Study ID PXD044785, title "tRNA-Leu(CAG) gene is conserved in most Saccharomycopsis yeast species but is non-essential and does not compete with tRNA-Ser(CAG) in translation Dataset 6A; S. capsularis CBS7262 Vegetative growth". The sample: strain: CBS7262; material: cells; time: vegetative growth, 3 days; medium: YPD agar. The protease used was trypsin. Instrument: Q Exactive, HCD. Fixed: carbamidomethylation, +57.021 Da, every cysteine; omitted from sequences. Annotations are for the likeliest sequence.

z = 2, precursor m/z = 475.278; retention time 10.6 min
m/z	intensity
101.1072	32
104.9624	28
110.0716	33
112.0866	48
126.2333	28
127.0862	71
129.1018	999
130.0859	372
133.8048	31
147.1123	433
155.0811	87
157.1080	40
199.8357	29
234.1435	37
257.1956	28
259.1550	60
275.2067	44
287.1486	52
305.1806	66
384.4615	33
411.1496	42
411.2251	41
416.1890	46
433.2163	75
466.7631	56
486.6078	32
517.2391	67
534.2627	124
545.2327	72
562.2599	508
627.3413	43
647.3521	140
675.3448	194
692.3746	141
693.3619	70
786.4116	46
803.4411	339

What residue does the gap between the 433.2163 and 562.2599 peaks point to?
Peak-to-peak difference 129.0436; matches glutamate (E), residue mass 129.0426.

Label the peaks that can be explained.
mz,ion
147.11,y1 +K
275.21,y2 +K
433.22,b3 +RFE
562.26,b4 +E
675.34,b5 +I
803.44,b6 +K
129.10,y1-H2O
130.09,y1-NH3
257.20,y2-H2O
287.15,b2-NH3
416.19,b3-NH3
545.23,b4-NH3
786.41,b6-NH3
534.26,a4
647.35,a5
466.76,prec-NH3++
101.11,imm K
112.09,imm R-NH3

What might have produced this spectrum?
RFEEIKK 95%

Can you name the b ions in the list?
b3, b4, b5 and b6.